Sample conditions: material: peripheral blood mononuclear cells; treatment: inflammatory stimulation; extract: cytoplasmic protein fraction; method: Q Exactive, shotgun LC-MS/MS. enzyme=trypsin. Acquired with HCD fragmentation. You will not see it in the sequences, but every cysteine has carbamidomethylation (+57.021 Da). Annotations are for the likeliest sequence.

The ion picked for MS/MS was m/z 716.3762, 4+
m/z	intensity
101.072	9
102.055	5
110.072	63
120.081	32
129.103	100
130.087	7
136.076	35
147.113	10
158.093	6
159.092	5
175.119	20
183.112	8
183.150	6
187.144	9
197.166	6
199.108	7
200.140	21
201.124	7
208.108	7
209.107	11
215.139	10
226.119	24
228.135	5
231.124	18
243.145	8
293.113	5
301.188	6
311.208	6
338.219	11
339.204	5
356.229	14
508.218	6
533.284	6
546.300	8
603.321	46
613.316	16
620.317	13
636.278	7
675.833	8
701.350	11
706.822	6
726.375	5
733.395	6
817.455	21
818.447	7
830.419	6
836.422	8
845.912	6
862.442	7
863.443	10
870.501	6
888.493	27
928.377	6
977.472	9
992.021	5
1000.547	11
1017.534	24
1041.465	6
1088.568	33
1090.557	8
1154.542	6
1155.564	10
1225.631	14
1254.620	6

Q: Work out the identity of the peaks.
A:
ion	m/z
y(1)	175.119
y(5)	546.300
y(6)	603.321
y(8)	817.455
y(9)	888.493
y(10)	1017.534
y(11)	1088.568
y(12)	1225.631
y(12)++	613.316
y(18)++	1000.547
y(23)+++	836.422
b(2)	243.145
b(3)	356.229
b(7)	726.375
b(8)	863.443
b(10)	1154.542
y(1)-NH3	158.093
y(18)-NH3++	992.021
b(2)-NH3	226.119
b(3)-H2O	338.219
b(3)-NH3	339.204
TL-CO internal	187.144
NI-CO internal	200.140
TL internal	215.139
NI internal	228.135
YE internal	293.113
PEGSH internal	508.218
PEGSHQ internal	636.278
Q immonium	101.072
E immonium	102.055
H immonium	110.072
Y immonium	136.076

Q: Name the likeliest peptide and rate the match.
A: KNIPEGSHQYELLKHAEATLGSGNLR
Assignment confidence: almost certain, 99%

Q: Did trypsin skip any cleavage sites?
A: 2 found, after K1 and K14.

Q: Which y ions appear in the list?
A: y1, y5, y6, y8, y9, y10, y11, y12, y18 and y23.

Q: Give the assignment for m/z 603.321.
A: The ion y(6) accounts for m/z 603.321: the last 6 residues (GSGNLR), charge 1+.

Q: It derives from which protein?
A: MOB kinase activator 1A (MOB1A, Q9H8S9), residues 17 to 42; number of other genes with the same peptide: 1.